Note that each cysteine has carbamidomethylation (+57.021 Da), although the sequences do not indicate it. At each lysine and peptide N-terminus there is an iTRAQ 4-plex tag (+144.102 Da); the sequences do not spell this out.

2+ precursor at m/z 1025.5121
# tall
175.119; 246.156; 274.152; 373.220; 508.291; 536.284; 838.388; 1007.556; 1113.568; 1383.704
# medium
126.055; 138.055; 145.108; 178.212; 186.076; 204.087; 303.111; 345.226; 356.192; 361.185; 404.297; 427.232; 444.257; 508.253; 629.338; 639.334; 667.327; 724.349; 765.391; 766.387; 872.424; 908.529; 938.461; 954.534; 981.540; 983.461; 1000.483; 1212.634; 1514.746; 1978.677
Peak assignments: 175.119: y1 +R; 444.257: y4 +APT; 629.338: y6 +GQ; 872.424: y9 +GGE; 1000.483: y10 +Q; 1113.568: y11 +I; 1212.634: y12 +V; 1383.704: y14 +GN; 1514.746: y15 +M; 274.152: b1 +E; 373.220: b2 +V; 536.284: b3 +Y; 667.327: b4 +M; 724.349: b5 +G; 838.388: b6 +N; 356.192: y3-17; 427.232: y4-17; 983.461: y10-17; 246.156: a1; 345.226: a2; 508.291: a3; 639.334: a4; 303.111: internal-MGN; 145.108: cleaved tag
Leading candidate: EVYMGNVIQGGEGQAPTR
P(correct): 0.99
Close rivals: none
Molecular formula: C84[13C]3H140N25[15N]O29S | Theoretical neutral mass: 2049.0071 Da | Precursor mass error: +1.2 ppm | Explained intensity: 73% | Bonds covered: 12 of 17 | Protein match: Acetyl-CoA acetyltransferase, mitochondrial (Acat1, Q8QZT1) | Protein positions: 85-102 | Neutral mass: 2049.010 Da | Residues the ladder does not order: G10-E12, G13-Q14, A15-T17

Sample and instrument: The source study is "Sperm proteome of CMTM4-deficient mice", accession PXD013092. The sample was taken from Mus musculus. Sample details: material: sperm; itraq mix: Cmtm4 knockout and wild type. Peptides were produced with trypsin as the protease. The peptides were measured on Q Exactive.